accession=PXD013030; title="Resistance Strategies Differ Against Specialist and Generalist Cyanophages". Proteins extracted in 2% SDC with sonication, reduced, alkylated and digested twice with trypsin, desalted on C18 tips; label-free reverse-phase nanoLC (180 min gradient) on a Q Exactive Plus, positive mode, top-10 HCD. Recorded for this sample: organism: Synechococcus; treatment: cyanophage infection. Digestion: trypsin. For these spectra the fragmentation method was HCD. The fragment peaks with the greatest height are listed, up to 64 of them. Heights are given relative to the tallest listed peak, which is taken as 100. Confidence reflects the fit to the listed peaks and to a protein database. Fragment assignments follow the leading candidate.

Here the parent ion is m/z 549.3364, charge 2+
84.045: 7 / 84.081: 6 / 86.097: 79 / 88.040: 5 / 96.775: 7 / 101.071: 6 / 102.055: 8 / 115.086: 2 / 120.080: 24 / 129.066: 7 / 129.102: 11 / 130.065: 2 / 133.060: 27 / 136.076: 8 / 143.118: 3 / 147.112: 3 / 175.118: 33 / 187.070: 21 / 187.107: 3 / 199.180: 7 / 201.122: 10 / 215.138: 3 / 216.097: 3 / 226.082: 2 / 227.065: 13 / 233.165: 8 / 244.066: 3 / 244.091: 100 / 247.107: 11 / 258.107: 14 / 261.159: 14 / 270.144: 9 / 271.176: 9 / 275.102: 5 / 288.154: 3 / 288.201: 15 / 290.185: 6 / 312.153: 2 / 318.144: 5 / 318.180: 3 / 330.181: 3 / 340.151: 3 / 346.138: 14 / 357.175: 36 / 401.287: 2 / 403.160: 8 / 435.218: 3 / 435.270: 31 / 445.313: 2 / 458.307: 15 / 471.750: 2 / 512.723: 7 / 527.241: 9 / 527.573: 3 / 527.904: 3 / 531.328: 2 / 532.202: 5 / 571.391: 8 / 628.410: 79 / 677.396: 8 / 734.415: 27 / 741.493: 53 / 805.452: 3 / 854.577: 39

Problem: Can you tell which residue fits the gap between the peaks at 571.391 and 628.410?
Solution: The gap amounts to 57.019; the matching residue is glycine (G) at residue mass 57.021.

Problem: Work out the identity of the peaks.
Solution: 175.118 -> y1; 288.201 -> y2; 401.287 -> y3; 458.307 -> y4; 571.391 -> y5; 628.410 -> y6; 741.493 -> y7; 854.577 -> y8; 244.091 -> b2; 357.175 -> b3; 271.176 -> y2-NH3; 226.082 -> b2-H2O; 227.065 -> b2-NH3; 340.151 -> b3-NH3; 88.040 -> a1; 216.097 -> a2; 84.045 -> Q-NH3 immonium; 86.097 -> L/I immonium; 101.071 -> Q immonium

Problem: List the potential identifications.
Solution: DQLIGIGLLR
Estimated confidence: 99%

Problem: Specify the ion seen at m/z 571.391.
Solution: Peak m/z 571.391 -> y5: the last 5 residues (IGLLR), charge 1+.

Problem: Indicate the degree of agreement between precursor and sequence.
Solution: Calculation gives m/z 549.3375, hence an error of -2.0 ppm.

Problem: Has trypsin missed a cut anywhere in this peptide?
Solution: The peptide contains none.

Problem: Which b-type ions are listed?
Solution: b2 and b3.